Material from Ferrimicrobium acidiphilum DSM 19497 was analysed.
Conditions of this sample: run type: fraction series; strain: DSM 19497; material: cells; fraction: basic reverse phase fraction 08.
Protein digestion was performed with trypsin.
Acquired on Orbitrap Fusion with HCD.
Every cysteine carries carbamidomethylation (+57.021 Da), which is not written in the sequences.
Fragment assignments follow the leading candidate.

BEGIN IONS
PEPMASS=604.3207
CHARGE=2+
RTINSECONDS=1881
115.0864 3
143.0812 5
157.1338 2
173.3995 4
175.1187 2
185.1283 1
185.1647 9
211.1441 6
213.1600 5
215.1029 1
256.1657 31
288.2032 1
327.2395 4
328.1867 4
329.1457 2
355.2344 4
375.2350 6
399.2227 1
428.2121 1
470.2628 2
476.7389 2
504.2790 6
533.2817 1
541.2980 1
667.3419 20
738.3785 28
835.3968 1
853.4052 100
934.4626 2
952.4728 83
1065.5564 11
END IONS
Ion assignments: 175.1187 (y1); 288.2032 (y2); 375.2350 (y3); 504.2790 (y4); 667.3419 (y5); 738.3785 (y6); 853.4052 (y7); 952.4728 (y8); 476.7389 (y8 2+); 1065.5564 (y9); 533.2817 (y9 2+); 143.0812 (b2); 256.1657 (b3); 355.2344 (b4); 470.2628 (b5); 541.2980 (b6); 835.3968 (y7-H2O); 934.4626 (y8-H2O); 115.0864 (a2); 327.2395 (a4); 157.1338 (int. AI-CO); 185.1283 (int. AI); 185.1647 (int. IV-CO); 213.1600 (int. IV); 215.1029 (int. VD); 328.1867 (int. IVD); 399.2227 (int. AIVD)
First choice: AAIVDAYESLR
Estimated confidence: 99%
Calculated monoisotopic mass: 1206.6245 Da
Share of listed intensity explained: 96%
Bonds covered: 9 of 10
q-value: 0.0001
Protein match: Uncharacterized protein (FEAC_07730, A0A0D8FWN4)
Species: Ferrimicrobium acidiphilum
Observed mass: 1206.627 Da